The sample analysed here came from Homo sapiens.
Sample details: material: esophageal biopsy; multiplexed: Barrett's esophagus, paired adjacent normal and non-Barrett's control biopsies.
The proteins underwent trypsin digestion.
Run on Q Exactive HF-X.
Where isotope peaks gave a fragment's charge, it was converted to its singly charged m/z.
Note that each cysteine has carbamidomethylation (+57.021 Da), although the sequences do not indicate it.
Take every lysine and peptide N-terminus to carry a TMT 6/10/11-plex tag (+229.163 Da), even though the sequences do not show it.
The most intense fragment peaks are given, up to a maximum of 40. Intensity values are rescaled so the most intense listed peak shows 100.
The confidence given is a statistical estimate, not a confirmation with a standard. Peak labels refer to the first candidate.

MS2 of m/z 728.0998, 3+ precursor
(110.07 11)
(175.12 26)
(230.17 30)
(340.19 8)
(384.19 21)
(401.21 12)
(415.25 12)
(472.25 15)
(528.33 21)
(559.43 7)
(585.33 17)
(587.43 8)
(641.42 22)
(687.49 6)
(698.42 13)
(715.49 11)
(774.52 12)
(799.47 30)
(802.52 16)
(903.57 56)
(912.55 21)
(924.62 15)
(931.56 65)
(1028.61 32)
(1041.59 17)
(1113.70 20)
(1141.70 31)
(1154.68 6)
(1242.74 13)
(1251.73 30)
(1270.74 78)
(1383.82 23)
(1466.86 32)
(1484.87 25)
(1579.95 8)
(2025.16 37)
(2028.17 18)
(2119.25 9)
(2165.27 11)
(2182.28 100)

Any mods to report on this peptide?
No, none to report.

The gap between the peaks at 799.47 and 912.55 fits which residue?
Difference 113.08, in line with leucine or isoleucine (L/I) (residue mass 113.08).

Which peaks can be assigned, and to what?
{"y1 +R": 175.12, "y3 +PE": 401.21, "y4 +A": 472.25, "y5 +L": 585.33, "y6 +L": 698.42, "y7 +T": 799.47, "y8 +I": 912.55, "y9 +E": 1041.59, "y10 +L": 1154.68, "y11 +P": 1251.73, "b1 +K": 587.43, "b2 +Q": 715.49, "b3 +S": 802.52, "b4 +E": 931.56, "b5 +P": 1028.61, "b6 +L": 1141.70, "b7 +E": 1270.74, "b8 +I": 1383.82, "b9 +T": 1484.87, "y3-17": 384.19, "b9-18": 1466.86, "b10-18": 1579.95, "a1": 559.43, "a2": 687.49, "a3": 774.52, "a4": 903.57, "a6": 1113.70, "a7": 1242.74, "precursor": 2182.28, "internal EPL": 340.19, "whole tag": 230.17}

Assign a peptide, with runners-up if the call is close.
1. KQSEPLEITLLAPER - very high

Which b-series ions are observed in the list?
b1, b2, b3, b4, b5, b6, b7, b8 and b9.

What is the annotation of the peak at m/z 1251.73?
Ion y11 is the peak at m/z 1251.73: the last 11 residues (PLEITLLAPER), charge 1+.

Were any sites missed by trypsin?
Yes, 1: after K1.

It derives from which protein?
Tenascin (TNC, P24821), residues 1659 to 1673.